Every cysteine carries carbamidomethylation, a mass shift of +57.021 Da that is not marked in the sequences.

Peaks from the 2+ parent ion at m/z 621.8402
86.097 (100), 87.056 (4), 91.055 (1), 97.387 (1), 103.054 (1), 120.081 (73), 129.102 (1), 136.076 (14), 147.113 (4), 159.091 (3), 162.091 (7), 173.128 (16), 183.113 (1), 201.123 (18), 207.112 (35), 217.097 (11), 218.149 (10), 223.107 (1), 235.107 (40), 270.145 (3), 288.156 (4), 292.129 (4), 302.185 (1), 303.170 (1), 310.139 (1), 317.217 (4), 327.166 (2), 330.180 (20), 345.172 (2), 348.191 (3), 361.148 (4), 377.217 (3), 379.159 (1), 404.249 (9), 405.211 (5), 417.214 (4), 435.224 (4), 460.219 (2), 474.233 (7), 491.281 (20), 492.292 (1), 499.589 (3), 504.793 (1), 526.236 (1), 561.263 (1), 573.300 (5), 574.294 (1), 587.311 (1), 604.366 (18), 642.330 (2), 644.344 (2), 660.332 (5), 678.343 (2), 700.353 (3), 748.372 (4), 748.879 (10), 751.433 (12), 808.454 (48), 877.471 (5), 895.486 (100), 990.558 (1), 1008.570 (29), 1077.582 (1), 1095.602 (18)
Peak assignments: y1 +K = 147.113, y2 +A = 218.149, y3 +V = 317.217, y4 +S = 404.249, y5 +S = 491.281, y6 +I = 604.366, y7 +F = 751.433, y8 +G = 808.454, y9 +S = 895.486, y10 +I = 1008.570, y10^2 = 504.793, y11 +S = 1095.602, b2 +FS = 235.107, b3 +I = 348.191, b4 +S = 435.224, y1-18 = 129.102, y2-17 = 201.123, y9-18 = 877.471, y10-18 = 990.558, y11-18 = 1077.582, b2-18 = 217.097, b3-18 = 330.180, b4-18 = 417.214, b5-18 = 474.233, a2 = 207.112, int(SIS-18) = 270.145, int(SIS) = 288.156, int(SGF) = 292.129, int(ISGF) = 405.211, imm(L/I) = 86.097, imm(F) = 120.081
Peptide call: FSISGFISSVAK 99%
PTMs: none | Chemical formula: C58H91N13O17 | Calculated mass: 1241.6656 Da | Precursor mass error: +0.2 ppm | Explained intensity: 85% | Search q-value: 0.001

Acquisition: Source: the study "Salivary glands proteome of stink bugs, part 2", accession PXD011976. Source organism: Nezara viridula. Sample conditions: material: salivary glands; sex and stage: mature female; extract: soluble protein extract, trypsin digest. The proteins underwent trypsin digestion. The data come from Q Exactive Plus.